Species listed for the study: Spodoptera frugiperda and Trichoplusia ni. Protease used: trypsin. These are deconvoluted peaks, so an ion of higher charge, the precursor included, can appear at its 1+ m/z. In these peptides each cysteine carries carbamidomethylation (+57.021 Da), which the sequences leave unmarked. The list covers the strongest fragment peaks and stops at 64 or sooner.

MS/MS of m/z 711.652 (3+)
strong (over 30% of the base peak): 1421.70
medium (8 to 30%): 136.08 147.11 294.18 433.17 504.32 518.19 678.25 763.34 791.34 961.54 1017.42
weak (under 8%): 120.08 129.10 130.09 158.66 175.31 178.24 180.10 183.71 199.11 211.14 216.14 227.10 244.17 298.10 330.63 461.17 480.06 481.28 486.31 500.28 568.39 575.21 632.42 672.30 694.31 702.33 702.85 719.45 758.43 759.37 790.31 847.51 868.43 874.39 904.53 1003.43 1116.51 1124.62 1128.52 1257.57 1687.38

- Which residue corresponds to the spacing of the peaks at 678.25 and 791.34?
  With a residue mass of 113.08, leucine or isoleucine (L/I) matches the gap of 113.09.

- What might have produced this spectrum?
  {"DRDGSM[Oxidation]LPELEDGSDQQPK": "very strong"}

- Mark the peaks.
  m/z 129.10: y1-H2O
m/z 130.09: y1-NH3
m/z 147.11: y1
m/z 244.17: y2
m/z 330.63: b6-H2O²⁺
m/z 500.28: y4
m/z 678.25: b6
m/z 702.33: y6
m/z 759.37: y7
m/z 763.34: a7
m/z 791.34: b7
m/z 874.39: y8
m/z 1003.43: y9
m/z 1017.42: b9
m/z 1116.51: y10

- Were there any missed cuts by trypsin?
  Number missed: 1, directly after R2.

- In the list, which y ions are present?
  y1, y2, y4, y6, y7, y8, y9 and y10.

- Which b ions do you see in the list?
  b6, b7 and b9.

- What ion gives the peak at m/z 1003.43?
  The identity of the m/z 1003.43 peak is y9: the last 9 residues (EDGSDQQPK), charge 1+.